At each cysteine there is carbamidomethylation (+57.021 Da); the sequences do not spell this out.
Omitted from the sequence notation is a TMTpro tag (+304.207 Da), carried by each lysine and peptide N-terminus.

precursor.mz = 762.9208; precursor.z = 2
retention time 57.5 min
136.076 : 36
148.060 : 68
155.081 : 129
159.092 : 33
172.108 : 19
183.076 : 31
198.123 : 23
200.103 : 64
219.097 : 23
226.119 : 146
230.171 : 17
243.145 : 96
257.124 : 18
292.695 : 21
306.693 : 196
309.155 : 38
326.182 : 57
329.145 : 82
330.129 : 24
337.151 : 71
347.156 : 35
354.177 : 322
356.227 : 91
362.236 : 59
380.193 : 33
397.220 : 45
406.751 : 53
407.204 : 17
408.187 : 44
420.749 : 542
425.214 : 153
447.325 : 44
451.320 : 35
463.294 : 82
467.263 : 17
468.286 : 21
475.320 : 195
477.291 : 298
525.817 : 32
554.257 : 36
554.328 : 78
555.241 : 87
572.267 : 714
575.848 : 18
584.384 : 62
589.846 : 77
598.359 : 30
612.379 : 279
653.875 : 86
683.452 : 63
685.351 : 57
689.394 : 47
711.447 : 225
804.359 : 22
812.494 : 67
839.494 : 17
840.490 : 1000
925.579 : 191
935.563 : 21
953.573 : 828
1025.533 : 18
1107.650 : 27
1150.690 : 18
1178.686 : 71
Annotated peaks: 148.060 y1 +E | 219.097 y2 +A | 347.156 y3 +Q | 572.267 y6 +PGA | 685.351 y7 +I | 362.236 b1 +G | 475.320 b2 +I | 612.379 b3 +H | 711.447 b4 +V | 840.490 b5 +E | 953.573 b6 +I | 477.291 b6++ | 525.817 b7++ +P | 1107.650 b8 +G | 554.328 b8++ | 1178.686 b9 +A | 589.846 b9++ | 653.875 b10++ +Q | 689.394 b11++ +A | 329.145 y3-H2O | 330.129 y3-NH3 | 554.257 y6-H2O | 555.241 y6-NH3 | 935.563 b6-H2O | 468.286 b6-H2O++ | 447.325 a2 | 584.384 a3 | 683.452 a4 | 812.494 a5 | 925.579 a6 | 1150.690 a9 | 155.081 PG internal | 172.108 AQ-CO internal | 200.103 AQ internal | 226.119 PGA internal | 257.124 GAQ internal | 354.177 PGAQ internal | 425.214 PGAQA internal
Match: GIHVEIPGAQAE
Estimated confidence: confident
Competing matches: none
Monoisotopic mass: 1523.8268 Da
Mass error: +0.1 ppm
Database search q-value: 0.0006
Measured neutral mass: 1523.827 Da
Peptide ends: one end was not made by the enzyme
Order taken from the database: none

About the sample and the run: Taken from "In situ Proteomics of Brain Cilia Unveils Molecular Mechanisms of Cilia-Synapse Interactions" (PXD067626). Material from Mus musculus was analysed. Proteins were digested with trypsin. Fragment ions were generated by HCD.